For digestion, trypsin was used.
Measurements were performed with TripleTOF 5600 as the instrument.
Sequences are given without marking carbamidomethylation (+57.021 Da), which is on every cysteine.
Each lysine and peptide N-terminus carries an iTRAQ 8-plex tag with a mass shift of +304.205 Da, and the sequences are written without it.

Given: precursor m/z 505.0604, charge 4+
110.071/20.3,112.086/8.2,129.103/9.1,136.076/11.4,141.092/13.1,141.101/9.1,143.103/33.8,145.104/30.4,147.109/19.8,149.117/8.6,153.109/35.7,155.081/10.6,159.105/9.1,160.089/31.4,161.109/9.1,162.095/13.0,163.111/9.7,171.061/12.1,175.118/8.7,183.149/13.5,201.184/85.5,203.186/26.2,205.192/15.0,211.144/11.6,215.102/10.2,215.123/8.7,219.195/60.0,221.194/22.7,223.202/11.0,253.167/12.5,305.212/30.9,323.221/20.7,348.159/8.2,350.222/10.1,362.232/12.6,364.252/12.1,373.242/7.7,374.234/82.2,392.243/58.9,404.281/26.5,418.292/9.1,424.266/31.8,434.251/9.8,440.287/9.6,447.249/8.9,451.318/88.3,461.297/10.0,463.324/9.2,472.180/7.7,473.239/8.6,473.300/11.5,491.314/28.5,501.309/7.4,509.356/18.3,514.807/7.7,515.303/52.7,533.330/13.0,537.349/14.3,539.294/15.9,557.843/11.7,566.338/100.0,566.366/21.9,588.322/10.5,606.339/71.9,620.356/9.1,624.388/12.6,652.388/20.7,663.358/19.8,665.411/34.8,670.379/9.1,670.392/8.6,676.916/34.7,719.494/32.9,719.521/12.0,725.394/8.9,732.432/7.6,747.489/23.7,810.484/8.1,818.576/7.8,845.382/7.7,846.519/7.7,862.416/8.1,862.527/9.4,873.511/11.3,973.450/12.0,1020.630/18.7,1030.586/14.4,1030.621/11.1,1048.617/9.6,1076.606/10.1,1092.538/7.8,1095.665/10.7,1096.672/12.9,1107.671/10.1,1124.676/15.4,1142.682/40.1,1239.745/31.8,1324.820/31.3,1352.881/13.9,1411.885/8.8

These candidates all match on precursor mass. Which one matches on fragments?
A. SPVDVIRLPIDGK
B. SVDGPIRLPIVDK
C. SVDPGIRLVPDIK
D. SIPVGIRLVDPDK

Choice B, SVDGPIRLPIVDK.

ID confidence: near certain, 99%
Ions assigned: immonium R-NH3 = 112.086, intact tag = 305.212, a1 = 364.252, b1 = 392.243, internal GPIR = 424.266, y1 = 451.318, a2 = 463.324, b2-H2O = 473.300, b2 = 491.314, b7^2 = 515.303, y2 = 566.338, b3-H2O = 588.322, b3 = 606.339, b4 = 663.358, y3 = 665.411, b10^2 = 676.916, b6 = 873.511, b8-H2O = 1124.676, b8 = 1142.682, b9 = 1239.745, y10 = 1411.885